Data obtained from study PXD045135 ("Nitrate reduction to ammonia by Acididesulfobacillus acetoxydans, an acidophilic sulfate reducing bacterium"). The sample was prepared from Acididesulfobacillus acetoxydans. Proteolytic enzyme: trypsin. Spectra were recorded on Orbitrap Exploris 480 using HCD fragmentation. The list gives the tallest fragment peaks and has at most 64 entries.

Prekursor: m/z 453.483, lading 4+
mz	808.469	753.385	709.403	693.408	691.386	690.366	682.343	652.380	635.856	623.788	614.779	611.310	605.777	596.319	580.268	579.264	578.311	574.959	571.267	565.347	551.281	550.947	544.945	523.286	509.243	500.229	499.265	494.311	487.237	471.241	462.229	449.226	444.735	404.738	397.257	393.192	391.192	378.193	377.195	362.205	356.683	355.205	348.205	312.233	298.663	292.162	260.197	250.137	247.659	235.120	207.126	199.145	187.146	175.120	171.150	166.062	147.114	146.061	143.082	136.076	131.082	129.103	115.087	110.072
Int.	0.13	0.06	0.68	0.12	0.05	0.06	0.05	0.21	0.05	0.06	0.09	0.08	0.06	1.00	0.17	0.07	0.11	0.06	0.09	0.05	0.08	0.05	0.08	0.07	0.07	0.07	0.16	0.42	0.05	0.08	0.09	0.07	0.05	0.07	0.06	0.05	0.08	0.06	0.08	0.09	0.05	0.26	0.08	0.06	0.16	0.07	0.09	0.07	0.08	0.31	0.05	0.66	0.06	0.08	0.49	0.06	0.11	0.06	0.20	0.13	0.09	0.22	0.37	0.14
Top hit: AAGYRPHTSW(+31.99)SAPHIK (prob. 0.85)
Modifications: dioxidation on W10
Source protein: NarG-like domain protein (DEACI_2850, A0A8S0XYH1)
Neutral mass: 1809.903 Da
Order not fixed by the main ion series: G3-H7, T8-W10
Ion assignments: 110.072 [H immonium], 115.087 [a2], 129.103 [y1-H2O], 136.076 [Y immonium], 143.082 [b2], 147.114 [y1], 247.659 [y4 2+], 260.197 [y2], 348.205 [internal PHI], 377.195 [b7 2+], 393.192 [internal SAPH], 397.257 [y3], 449.226 [precursor-NH3 4+], 462.229 [b9-H2O 2+], 494.311 [y4], 565.347 [y5], 571.267 [b10-H2O 2+], 580.268 [b10 2+], 614.779 [b11-H2O 2+], 623.788 [b11 2+], 652.380 [y6], 753.385 [b7]